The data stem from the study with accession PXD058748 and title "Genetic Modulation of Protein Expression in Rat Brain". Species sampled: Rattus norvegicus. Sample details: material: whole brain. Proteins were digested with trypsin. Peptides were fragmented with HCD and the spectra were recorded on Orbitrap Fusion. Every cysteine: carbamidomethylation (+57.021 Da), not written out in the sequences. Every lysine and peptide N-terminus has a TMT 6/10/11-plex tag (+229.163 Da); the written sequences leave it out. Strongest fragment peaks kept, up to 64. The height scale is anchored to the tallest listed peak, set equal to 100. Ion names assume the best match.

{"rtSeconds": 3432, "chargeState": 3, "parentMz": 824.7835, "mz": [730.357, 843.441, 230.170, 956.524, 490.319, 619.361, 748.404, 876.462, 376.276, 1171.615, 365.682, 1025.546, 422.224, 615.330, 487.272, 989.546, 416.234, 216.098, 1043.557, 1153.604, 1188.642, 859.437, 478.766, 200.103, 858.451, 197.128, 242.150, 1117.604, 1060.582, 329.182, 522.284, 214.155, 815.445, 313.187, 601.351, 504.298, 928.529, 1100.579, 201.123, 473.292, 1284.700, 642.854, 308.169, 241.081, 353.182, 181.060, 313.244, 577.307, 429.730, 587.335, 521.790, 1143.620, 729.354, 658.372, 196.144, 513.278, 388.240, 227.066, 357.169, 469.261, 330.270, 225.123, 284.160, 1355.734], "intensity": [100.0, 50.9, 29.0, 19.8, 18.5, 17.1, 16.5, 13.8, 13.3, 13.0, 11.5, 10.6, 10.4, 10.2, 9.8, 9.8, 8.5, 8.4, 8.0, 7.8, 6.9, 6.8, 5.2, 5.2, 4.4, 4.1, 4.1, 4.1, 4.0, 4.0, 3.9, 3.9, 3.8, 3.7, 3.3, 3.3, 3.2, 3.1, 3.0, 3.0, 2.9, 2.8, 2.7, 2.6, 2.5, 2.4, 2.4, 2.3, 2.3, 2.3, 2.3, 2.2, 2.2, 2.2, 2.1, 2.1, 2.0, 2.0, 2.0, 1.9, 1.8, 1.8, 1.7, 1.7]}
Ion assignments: 730.357: b5, 843.441: b6, 230.170: cleaved tag, 956.524: b7, 490.319: y2, 619.361: y3, 748.404: y4, 876.462: y5, 376.276: y1, 1171.615: b9, 1025.546: b8-H2O, 615.330: b4, 487.272: b3, 989.546: y6, 416.234: b2, 216.098: int(SQ), 1043.557: b8, 1153.604: b9-H2O, 1188.642: y8, 859.437: y5-NH3, 200.103: int(AQ), 858.451: y5-H2O, 242.150: int(QI), 1117.604: y7, 329.182: int(LSQ), 214.155: int(QI-CO), 815.445: a6, 313.187: int(QIA), 601.351: y3-H2O, 928.529: a7, 1100.579: y7-NH3, 201.123: int(LS), 473.292: y2-NH3, 1284.700: b10, 642.854: y9-NH3 2+, 429.730: y5-H2O 2+, 587.335: a4, 1143.620: a9, 388.240: a2, 469.261: b3-H2O, 1355.734: b11
Likeliest peptide: GEAQDLLSQIAQLQEENK (99%)
Modified residues: only the fixed ones
Elemental formula: C100[13C]8H180N26[15N]2O37
Theoretical neutral mass: 2471.3273 Da
Precursor mass error: +0.5 ppm
Bond coverage: 16 of 17
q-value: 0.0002
Neutral mass: 2471.329 Da
Order taken from the database: G1-E2